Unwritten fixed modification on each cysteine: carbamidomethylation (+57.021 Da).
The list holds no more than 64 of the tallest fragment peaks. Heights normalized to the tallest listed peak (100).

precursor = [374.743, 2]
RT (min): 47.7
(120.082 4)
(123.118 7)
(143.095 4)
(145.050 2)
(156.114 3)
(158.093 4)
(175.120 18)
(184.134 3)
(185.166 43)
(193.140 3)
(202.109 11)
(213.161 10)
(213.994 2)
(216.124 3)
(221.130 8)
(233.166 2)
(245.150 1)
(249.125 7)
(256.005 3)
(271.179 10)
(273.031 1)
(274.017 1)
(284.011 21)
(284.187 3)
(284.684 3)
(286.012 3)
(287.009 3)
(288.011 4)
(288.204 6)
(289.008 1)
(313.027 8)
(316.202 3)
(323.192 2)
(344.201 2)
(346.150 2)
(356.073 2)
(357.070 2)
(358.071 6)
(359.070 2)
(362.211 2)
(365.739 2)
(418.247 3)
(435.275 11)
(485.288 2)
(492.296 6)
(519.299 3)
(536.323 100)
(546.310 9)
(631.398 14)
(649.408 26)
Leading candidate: VLTFLR
Certainty: 50%
Other candidates: VLTFIR (prob. 50%)
Mass alone cannot separate the I and L versions.
Peaks accounted for (first sequence):
imm(F): 120.082
y1-NH3+: 158.093
y1+: 175.120
a2+: 185.166
b2+: 213.161
int. TF-CO: 221.130
int. TF: 249.125
y2-NH3+: 271.179
y2+: 288.204
y5-H2O++: 316.202
int. LTF-H2O: 344.201
int. LTF: 362.211
parent-H2O++: 365.739
y3-NH3+: 418.247
y3+: 435.275
y4-NH3+: 519.299
y4+: 536.323
y5-H2O+: 631.398
y5+: 649.408

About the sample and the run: The sample analysed here came from Homo sapiens. Spectra were acquired by HCD fragmentation.